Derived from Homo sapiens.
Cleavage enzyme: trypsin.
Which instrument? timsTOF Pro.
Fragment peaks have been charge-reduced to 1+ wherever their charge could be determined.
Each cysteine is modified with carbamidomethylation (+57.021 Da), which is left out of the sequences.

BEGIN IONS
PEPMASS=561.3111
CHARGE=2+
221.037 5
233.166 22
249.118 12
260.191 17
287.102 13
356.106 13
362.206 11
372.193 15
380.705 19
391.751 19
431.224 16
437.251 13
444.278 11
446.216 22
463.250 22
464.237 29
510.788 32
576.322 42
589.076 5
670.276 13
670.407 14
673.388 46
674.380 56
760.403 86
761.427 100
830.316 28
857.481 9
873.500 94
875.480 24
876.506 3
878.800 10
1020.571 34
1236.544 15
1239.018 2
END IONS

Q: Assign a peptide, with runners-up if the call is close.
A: TFISPIKCR
Conf.: 0.99
Next best: -

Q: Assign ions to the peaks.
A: 463.250 is y3 | 576.322 is y4 | 673.388 is y5 | 760.403 is y6 | 380.705 is y6 2+ | 873.500 is y7 | 437.251 is y7 2+ | 1020.571 is y8 | 510.788 is y8 2+ | 362.206 is b3 | 446.216 is y3-NH3 | 372.193 is y6-NH3 2+ | 431.224 is b4-H2O

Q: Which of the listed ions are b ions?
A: b3.

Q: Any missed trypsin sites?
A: 1, located after K7.